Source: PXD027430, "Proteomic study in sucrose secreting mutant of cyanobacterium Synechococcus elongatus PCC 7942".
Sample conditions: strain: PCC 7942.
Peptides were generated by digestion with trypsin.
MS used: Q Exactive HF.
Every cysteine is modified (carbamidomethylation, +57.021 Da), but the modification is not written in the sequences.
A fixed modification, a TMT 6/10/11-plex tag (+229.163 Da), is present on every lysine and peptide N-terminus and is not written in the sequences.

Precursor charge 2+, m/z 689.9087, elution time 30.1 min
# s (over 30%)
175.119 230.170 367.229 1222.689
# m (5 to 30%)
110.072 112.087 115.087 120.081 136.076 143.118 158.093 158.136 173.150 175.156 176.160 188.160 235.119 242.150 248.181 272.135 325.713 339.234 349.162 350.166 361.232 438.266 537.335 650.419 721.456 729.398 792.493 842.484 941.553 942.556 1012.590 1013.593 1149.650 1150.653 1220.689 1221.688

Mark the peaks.
110.072 immonium H, 112.087 immonium R-NH3, 158.093 y1-NH3, 175.119 y1, 230.170 intact tag, 242.150 internal LQ, 272.135 y2-NH3, 339.234 a1, 361.232 b5++, 367.229 b1, 438.266 b2, 537.335 b3, 650.419 b4, 721.456 b5, 729.398 y7, 792.493 b6, 842.484 y8, 941.553 y9, 942.556 y9 isotope, 1012.590 y10, 1013.593 y10 isotope

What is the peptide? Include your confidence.
HAVLAALQGNR (confidence 99%)

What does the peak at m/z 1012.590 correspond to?
The identity of the m/z 1012.590 peak is y10: the last 10 residues (AVLAALQGNR), charge 1+.

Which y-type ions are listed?
y1, y7, y8, y9 and y10.

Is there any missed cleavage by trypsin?
No site was missed.

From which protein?
RNA methyltransferase TrmH, group 3 (Synpcc7942_2119, Q31LC0), residues 248 to 258 (not unique: other genes encoding it, 1).